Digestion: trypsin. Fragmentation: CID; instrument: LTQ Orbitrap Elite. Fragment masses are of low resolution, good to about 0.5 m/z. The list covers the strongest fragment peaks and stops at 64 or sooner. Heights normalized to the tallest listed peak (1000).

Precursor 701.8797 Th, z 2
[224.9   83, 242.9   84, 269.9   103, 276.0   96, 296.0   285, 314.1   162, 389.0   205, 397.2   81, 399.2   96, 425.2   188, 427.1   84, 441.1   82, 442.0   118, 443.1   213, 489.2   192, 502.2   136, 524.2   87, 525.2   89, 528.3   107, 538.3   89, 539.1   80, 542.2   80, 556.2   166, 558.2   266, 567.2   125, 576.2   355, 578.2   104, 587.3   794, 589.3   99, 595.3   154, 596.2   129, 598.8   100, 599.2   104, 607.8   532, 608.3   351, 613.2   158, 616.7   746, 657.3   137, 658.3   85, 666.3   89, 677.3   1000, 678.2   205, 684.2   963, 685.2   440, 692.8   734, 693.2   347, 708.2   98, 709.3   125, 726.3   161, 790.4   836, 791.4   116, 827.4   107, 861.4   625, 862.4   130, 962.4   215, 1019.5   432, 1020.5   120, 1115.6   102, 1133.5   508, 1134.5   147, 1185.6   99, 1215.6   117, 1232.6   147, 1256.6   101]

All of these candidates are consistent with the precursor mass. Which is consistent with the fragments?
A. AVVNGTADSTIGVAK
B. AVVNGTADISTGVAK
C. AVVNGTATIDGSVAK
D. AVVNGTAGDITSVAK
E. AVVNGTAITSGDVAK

E, peptide AVVNGTAITSGDVAK. Count of matched b and y ions: 15 for A, 15 for B, 17 for C, 15 for D and 20 for E.

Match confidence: 99%
Marked peaks: y7+ = 677.3; y8+ = 790.4; y13++ = 616.7; prec-H2O++ = 692.8; y9+ = 861.4; y12+ = 1133.5; y11+ = 1019.5; y6+ = 576.2; y6-H2O+ or y12-H2O++ = 558.2; y10+ = 962.4; y7+ iso1 = 678.2; y5+ = 489.2; b8+ = 726.3; b7+ = 613.2; b7-H2O+ = 595.3; y12+ iso1 = 1134.5; y13+ = 1232.6; y9+ iso1 = 862.4; b8-NH3+ = 709.3; y12++ = 567.2; y11+ iso1 = 1020.5; y13-NH3+ = 1215.6; y8+ iso1 = 791.4; b9+ = 827.4; b14+ = 1256.6; b13+ = 1185.6; b6-NH3+ = 525.2; y14++ = 666.3; b6-H2O+ = 524.2; b5+ = 441.1; b6+ = 542.2